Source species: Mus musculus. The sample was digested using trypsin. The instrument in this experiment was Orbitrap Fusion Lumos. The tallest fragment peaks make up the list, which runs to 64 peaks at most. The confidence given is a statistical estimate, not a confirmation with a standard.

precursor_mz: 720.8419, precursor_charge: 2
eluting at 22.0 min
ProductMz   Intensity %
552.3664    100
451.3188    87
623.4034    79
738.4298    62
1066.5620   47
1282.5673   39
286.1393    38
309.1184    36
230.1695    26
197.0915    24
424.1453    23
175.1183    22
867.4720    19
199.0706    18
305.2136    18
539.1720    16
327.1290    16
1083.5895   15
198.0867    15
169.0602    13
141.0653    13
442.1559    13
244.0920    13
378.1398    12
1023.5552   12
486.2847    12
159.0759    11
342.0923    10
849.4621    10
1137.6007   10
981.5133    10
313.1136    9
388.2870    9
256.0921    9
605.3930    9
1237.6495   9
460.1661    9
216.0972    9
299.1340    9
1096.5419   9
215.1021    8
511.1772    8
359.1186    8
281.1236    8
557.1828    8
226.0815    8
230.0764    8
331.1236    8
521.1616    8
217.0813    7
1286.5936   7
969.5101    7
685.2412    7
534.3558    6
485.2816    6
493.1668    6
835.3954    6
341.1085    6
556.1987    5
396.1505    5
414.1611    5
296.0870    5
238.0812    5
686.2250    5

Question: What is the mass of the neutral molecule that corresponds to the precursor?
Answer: (m/z − 1.00728) × 2 = 1439.669 Da.

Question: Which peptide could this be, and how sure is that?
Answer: EGGTDNEDATK[TMTpro] (prob. 99%)

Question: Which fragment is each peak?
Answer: 159.0759 -> a2; 169.0602 -> b2-H2O; 199.0706 -> int. TD-H2O; 216.0972 -> a3; 217.0813 -> int. TD; 226.0815 -> b3-H2O; 230.0764 -> int. DN; 244.0920 -> b3; 305.2136 -> tag ion; 313.1136 -> int. TDN-H2O; 327.1290 -> b4-H2O; 331.1236 -> int. TDN; 341.1085 -> int. DNE-H2O; 359.1186 -> int. DNE; 442.1559 -> b5-H2O; 451.3188 -> y1; 460.1661 -> b5; 534.3558 -> y2-H2O; 552.3664 -> y2; 556.1987 -> b6-H2O; 557.1828 -> b6-NH3; 605.3930 -> y3-H2O; 623.4034 -> y3; 685.2412 -> b7-H2O; 686.2250 -> b7-NH3; 738.4298 -> y4; 849.4621 -> y5-H2O; 867.4720 -> y5; 981.5133 -> y6; 1096.5419 -> y7

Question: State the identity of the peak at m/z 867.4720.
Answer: For m/z 867.4720, the assignment is y5: the last 5 residues (EDATK), charge 1+.

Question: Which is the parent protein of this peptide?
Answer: Cingulin-like protein 1 (Cgnl1, Q6AW69), residues 561 to 571.

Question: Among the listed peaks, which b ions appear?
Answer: b3 and b5.